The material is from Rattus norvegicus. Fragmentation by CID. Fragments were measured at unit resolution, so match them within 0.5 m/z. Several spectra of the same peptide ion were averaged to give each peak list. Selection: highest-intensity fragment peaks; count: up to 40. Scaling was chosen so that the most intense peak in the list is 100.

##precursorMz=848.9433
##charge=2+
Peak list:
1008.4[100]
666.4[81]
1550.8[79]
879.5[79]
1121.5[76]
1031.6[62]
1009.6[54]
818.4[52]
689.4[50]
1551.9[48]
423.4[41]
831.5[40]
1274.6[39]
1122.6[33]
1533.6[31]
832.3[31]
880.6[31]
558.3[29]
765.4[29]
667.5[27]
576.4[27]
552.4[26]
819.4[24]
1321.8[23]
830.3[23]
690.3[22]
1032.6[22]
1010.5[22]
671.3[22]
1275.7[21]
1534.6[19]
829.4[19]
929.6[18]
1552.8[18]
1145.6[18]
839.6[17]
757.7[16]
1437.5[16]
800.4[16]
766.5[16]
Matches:
* DFLSLIENVNEYIK [99%]
Modifications: none | Elemental formula: C78H121N17O25 | Cleavages seen: 10 of 13 | Protein: Cytochrome P450 2C12, female-specific (Cyp2c12, P11510) | Residues: 193-206 | Taxon: Rattus norvegicus
Peak assignments: y_3 (423.4); y_4 (552.4); b_5-H2O (558.3); b_5 (576.4); y_5 (666.4); y_5 isotope (667.5); b_6-H2O (671.3); b_6 (689.4); b_6 isotope (690.3); y_6 (765.4); y_6 isotope (766.5); b_7-H2O (800.4); b_7 (818.4); b_7 isotope (819.4); y_7 (879.5); y_7 isotope (880.6); y_8 (1008.4); y_8 isotope (1009.6); b_9 (1031.6); b_9 isotope (1032.6); y_9 (1121.5); y_9 isotope (1122.6); b_10 (1145.6); b_11 (1274.6); b_11 isotope (1275.7); y_11 (1321.8); b_12 (1437.5); b_13 (1550.8); b_13 isotope (1551.9)